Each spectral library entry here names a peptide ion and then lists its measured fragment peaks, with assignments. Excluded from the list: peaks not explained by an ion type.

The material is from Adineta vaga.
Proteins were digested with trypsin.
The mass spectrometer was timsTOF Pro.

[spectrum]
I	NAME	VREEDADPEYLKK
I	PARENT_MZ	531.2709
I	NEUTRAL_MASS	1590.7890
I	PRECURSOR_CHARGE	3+
"Peak m/z","height","label"
"227.104","4","PE internal"
"239.150","2","b2-NH3"
"275.207","5","y2"
"368.191","2","b3-NH3"
"385.219","1","b3"
"388.295","4","y3"
"390.166","16","PEY internal"
"399.179","2","b7-H2O(2+)"
"405.252","2","YLK internal"
"486.268","4","a4"
"497.236","1","b4-NH3"
"503.253","5","PEYL internal"
"514.263","10","b4"
"525.272","1","p-H2O(3+)"
"551.355","26","y4"
"611.281","3","b5-H2O"
"612.265","3","b5-NH3"
"629.290","70","b5"
"631.345","6","PEYLK internal"
"662.386","8","y5-H2O"
"672.331","7","a6"
"680.399","26","y5"
"682.315","4","b6-H2O"
"700.327","40","b6"
"759.439","7","y6-H2O"
"777.452","84","y6"
"797.342","6","b7-H2O"
"798.332","2","b7-NH3"
"815.353","100","b7"
"874.471","2","y7-H2O"
"892.479","6","y7"
"1041.449","4","b9"
Conf.: very strong

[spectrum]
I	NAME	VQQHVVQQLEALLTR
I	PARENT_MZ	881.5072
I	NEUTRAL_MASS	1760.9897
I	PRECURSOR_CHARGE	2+
"Peak m/z","height","label"
"356.190","2","b3"
"389.250","2","y3"
"493.253","6","b4"
"564.325","3","a5"
"592.323","7","b5"
"691.390","4","b6"
"702.418","3","y6"
"815.497","3","y7"
"819.450","4","b7"
"943.553","5","y8"
"1071.617","3","y9"
"1170.686","10","y10"
"1269.748","3","y11"
"1406.806","8","y12"
"1517.847","3","y13-NH3"
"1534.871","7","y13"
"1645.927","1","y14-NH3"
"1761.999","100","p"
Conf.: very strong